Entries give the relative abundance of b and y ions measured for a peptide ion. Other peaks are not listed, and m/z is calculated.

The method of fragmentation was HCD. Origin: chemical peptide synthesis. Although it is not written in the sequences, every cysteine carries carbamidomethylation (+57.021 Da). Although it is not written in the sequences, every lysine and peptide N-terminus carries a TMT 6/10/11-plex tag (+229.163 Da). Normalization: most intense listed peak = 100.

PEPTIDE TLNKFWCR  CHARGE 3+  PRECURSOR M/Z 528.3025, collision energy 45
175.119	84	y1
331.218	47	b1
335.150	21	y2
444.302	100	b2
458.305	82	b4²⁺
513.281	5	y5²⁺
521.229	24	y3
531.839	28	b5²⁺
558.345	34	b3
570.303	8	y6²⁺
624.879	5	b6²⁺
626.845	9	y7²⁺
668.297	25	y4
1025.555	3	y5
1139.598	5	y6

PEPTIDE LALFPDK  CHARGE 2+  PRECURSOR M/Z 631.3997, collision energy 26
343.254	45	b1
376.276	86	y1
414.291	41	b2
491.303	3	y2
527.375	63	b3
588.355	100	y3
674.444	79	b4
735.424	48	y4
848.508	23	y5
886.524	44	b6
919.545	33	y6

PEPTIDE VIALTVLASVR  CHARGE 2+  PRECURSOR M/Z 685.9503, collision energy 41
175.119	100	y1
274.187	7	y2
329.239	92	b1
361.219	4	y3
432.257	8	y4
442.323	53	b2
513.360	27	b3
545.341	6	y5
626.444	20	b4
644.409	7	y6
727.492	36	b5
745.457	12	y7
826.560	23	b6
858.541	12	y8
929.578	32	y9
939.644	8	b7
1042.662	47	y10

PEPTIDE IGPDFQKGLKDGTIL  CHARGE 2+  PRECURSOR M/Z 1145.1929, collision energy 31
343.254	22	b1
400.276	11	b2
612.355	36	b4
622.874	2	b7²⁺
701.955	2	y9²⁺
759.424	3	b5
765.985	2	y10²⁺
839.519	20	y11²⁺
875.540	5	y6
886.556	14	b10²⁺
887.482	5	b6
944.069	100	b11²⁺
945.559	5	y13²⁺
972.580	7	b12²⁺
974.069	25	y14²⁺
1023.104	27	b13²⁺
1045.646	8	y8
1079.646	25	b14²⁺
1244.740	6	b7
1301.762	2	b8
1402.903	5	y9
1414.846	3	b9
1678.030	7	y11
1947.132	2	y14

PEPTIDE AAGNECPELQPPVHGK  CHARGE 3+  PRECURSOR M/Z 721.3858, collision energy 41
285.682	67	y3²⁺
301.207	21	b1
335.216	6	y4²⁺
372.244	23	b2
376.276	27	y1
383.742	22	y5²⁺
429.266	17	b3
432.269	45	y6²⁺
433.297	100	y2
543.309	43	b4
570.356	79	y3
669.424	18	y4
672.351	78	b5
766.477	47	y5
832.382	92	b6
863.530	56	y6
929.435	3	b7
1058.477	43	b8
1171.562	9	b9
1299.620	4	b10

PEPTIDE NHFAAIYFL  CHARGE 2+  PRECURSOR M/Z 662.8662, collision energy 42
132.102	1	y1
279.170	8	y2
344.213	11	b1
350.192	100	b4²⁺
385.711	47	b5²⁺
481.272	44	b2
628.340	10	b3
699.378	15	b4
770.415	19	b5
883.499	3	b6

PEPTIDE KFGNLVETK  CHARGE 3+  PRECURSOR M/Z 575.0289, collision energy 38
294.218	12	b1²⁺
367.752	7	b2²⁺
376.276	34	y1
396.263	15	b3²⁺
453.284	100	b4²⁺
477.323	40	y2
509.826	69	b5²⁺
559.360	34	b6²⁺
587.428	7	b1
606.366	56	y3
623.882	26	b7²⁺
674.405	4	b8²⁺
705.434	28	y4
734.497	2	b2
791.518	2	b3
818.518	6	y5
905.561	9	b4
932.561	3	y6
989.583	5	y7
1018.645	4	b5
1117.713	3	b6
1136.651	5	y8
1246.756	2	b7

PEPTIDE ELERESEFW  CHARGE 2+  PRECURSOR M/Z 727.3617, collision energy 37
205.097	58	y1
352.166	37	y2
359.213	54	b1
379.224	30	b4²⁺
443.745	16	b5²⁺
472.297	33	b2
487.261	18	b6²⁺
551.783	100	b7²⁺
601.339	62	b3
625.317	46	b8²⁺
757.441	4	b4
853.384	38	y6
973.515	4	b6
982.427	11	y7
1095.510	63	y8
1102.558	29	b7
1249.626	8	b8